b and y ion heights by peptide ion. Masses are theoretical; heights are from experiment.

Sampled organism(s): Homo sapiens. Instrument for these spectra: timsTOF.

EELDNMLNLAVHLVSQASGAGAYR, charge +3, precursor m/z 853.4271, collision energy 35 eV
1094.052: 54 <y21²⁺>
1072.498: 29 <b9>
1036.539: 62 <y20²⁺>
982.991: 29 <b18²⁺>
967.459: 43 <y10>
913.997: 50 <y18²⁺>
880.427: 23 <y9>
857.455: 28 <y17²⁺>
845.371: 28 <b7>
752.369: 22 <y8>
732.287: 29 <b6>
681.331: 100 <y7>
658.839: 76 <y13²⁺>
601.246: 60 <b5>
594.299: 56 <y6>
466.241: 30 <y4>

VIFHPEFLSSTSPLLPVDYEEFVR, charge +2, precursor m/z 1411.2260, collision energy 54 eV
1668.900: 72 <b15>
1476.773: 39 <y12>
1153.552: 50 <y9>
983.535: 90 <b8>
870.451: 83 <b7>
842.404: 87 <y6>
497.287: 100 <b4>

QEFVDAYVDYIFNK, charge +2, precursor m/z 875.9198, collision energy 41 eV
1622.774: 9 <y13>
1493.731: 16 <y12>
1490.684: 8 <b12>
1346.663: 27 <y11>
1343.615: 13 <b11>
1247.594: 42 <y10>
1230.531: 23 <b10>
1132.567: 36 <y9>
1067.468: 17 <b9>
1061.530: 29 <y8>
952.441: 19 <b8>
898.467: 31 <y7>
853.373: 23 <b7>
799.398: 100 <y6>
690.309: 50 <b6>
684.372: 29 <y5>
619.272: 73 <b5>
521.308: 41 <y4>
504.245: 23 <b4>
408.224: 54 <y3>
405.177: 45 <b3>
261.156: 26 <y2>
258.108: 37 <b2>

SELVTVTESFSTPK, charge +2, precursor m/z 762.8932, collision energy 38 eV
1308.705: 10 <y12>
1195.620: 26 <y11>
1180.573: 6 <b11>
1096.552: 16 <y10>
995.504: 6 <y9>
896.436: 11 <y8>
859.441: 9 <b8>
795.388: 11 <y7>
730.398: 10 <b7>
666.346: 8 <y6>
629.350: 24 <b6>
579.314: 12 <y5>
530.282: 26 <b5>
432.245: 10 <y4>
429.234: 20 <b4>
345.213: 18 <y3>
330.166: 100 <b3>
244.166: 23 <y2>
217.082: 46 <b2>

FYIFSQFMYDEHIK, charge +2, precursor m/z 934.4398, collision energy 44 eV
1557.741: 57 <y12>
1444.657: 54 <y11>
1297.588: 82 <y10>
1210.556: 57 <y9>
1082.498: 39 <y8>
935.429: 49 <y7>
804.389: 100 <y6>
658.324: 56 <b5>
641.325: 45 <y5>
571.292: 69 <b4>
526.298: 40 <y4>
424.223: 51 <b3>

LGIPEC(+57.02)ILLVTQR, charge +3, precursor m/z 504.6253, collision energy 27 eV
1009.575: 34 <b9>
896.491: 22 <b8>
783.407: 53 <b7>
729.462: 31 <y6>
670.323: 77 <b6>
616.378: 67 <y5>
614.840: 21 <y10²⁺>
510.292: 42 <b5>
503.294: 42 <y4>
501.792: 100 <y8²⁺>
404.225: 30 <y3>

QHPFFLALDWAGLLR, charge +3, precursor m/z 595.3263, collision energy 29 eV
1069.547: 100 <b9>
1014.573: 26 <y9>
954.520: 46 <b8>
943.536: 32 <y8>
841.436: 21 <b7>
830.452: 30 <y7>
805.430: 37 <b14²⁺>
770.398: 20 <b6>
715.425: 71 <y6>
657.314: 18 <b5>
628.317: 52 <b10²⁺>
535.277: 76 <b9²⁺>
529.346: 49 <y5>
510.246: 41 <b4>
458.309: 52 <y4>
358.216: 74 <y6²⁺>

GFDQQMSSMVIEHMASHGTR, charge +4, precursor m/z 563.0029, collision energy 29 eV
1490.640: 10 <b13>
1237.611: 48 <y11>
1138.542: 52 <y10>
1025.458: 33 <y9>
896.416: 38 <y8>
881.346: 32 <b8>
837.381: 34 <y15²⁺>
771.861: 35 <y14²⁺>
759.357: 25 <y7>
728.345: 52 <y13²⁺>
707.282: 21 <b6>
684.829: 41 <y12²⁺>
628.316: 42 <y6>
619.309: 42 <y11²⁺>
576.241: 33 <b5>
569.775: 33 <y10²⁺>
557.279: 32 <y5>
513.233: 54 <y9²⁺>
470.247: 53 <y4>
448.711: 53 <y8²⁺>
448.183: 22 <b4>
380.182: 100 <y7²⁺>
320.124: 25 <b3>

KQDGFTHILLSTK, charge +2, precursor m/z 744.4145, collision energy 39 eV
1359.727: 56 <y12>
1231.668: 24 <y11>
1153.636: 76 <b10>
1116.641: 56 <y10>
1059.620: 74 <y9>
1040.552: 32 <b9>
927.468: 62 <b8>
912.551: 41 <y8>
814.384: 36 <b7>
811.504: 58 <y7>
677.325: 34 <b6>
674.445: 33 <y6>
576.278: 100 <b5>
561.361: 36 <y5>
448.277: 98 <y4>
372.188: 97 <b3>
335.193: 60 <y3>
248.160: 62 <y2>

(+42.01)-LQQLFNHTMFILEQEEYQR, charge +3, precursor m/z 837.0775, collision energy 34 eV
1657.841: 28 <b13>
1528.798: 25 <b12>
1415.714: 33 <b11>
1354.664: 22 <y10>
1302.630: 19 <b10>
1207.595: 17 <y9>
1168.057: 29 <b18²⁺>
1155.562: 20 <b9>
1113.536: 33 <y17²⁺>
1104.027: 30 <b17²⁺>
1094.511: 28 <y8>
1049.507: 100 <y16²⁺>
1024.521: 56 <b8>
1022.496: 61 <b16²⁺>
992.965: 75 <y15²⁺>
981.427: 77 <y7>
923.473: 18 <b7>
893.453: 32 <b14²⁺>
852.385: 33 <y6>
829.424: 32 <b13²⁺>
786.414: 33 <b6>
764.903: 13 <b12²⁺>
743.356: 32 <y11²⁺>
724.326: 58 <y5>
708.361: 36 <b11²⁺>
677.836: 78 <y10²⁺>
672.372: 22 <b5>
651.819: 55 <b10²⁺>
604.301: 33 <y9²⁺>
595.283: 66 <y4>
578.284: 28 <b9²⁺>
547.759: 33 <y8²⁺>
525.303: 24 <b4>
512.764: 61 <b8²⁺>
491.217: 52 <y7²⁺>
466.241: 45 <y3>
462.240: 33 <b7²⁺>
426.696: 54 <y6²⁺>
412.219: 46 <b3>
303.178: 41 <y2>
284.160: 44 <b2>